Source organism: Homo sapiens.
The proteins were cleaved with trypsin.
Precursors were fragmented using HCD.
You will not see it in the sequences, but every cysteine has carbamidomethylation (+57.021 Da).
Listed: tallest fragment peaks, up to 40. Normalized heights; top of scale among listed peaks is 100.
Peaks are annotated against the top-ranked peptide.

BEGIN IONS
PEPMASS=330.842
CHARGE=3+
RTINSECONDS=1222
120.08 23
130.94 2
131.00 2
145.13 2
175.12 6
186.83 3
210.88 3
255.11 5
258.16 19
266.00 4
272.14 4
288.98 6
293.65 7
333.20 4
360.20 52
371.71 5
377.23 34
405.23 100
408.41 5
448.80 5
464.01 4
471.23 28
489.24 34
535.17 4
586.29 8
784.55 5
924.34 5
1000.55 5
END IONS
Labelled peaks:
imm(F): 120.08
y1: 175.12
b2: 258.16
y2-NH3: 272.14
y5++: 293.65
y3: 360.20
a3: 377.23
b3: 405.23
y4-H2O: 471.23
y4: 489.24
y5: 586.29
Candidate: RTFPEANR
Probability correct: 99%
Next best: none in contention
Molecular formula: C42H67N15O13; Theoretical neutral mass: 989.5043 Da; Share of listed intensity explained: 82%; Bonds covered: 5 of 7; Protein match: Zinc finger protein 114 (ZNF114, Q8NC26); Position in protein: 66-73; Species: Homo sapiens; Observed mass: 989.504 Da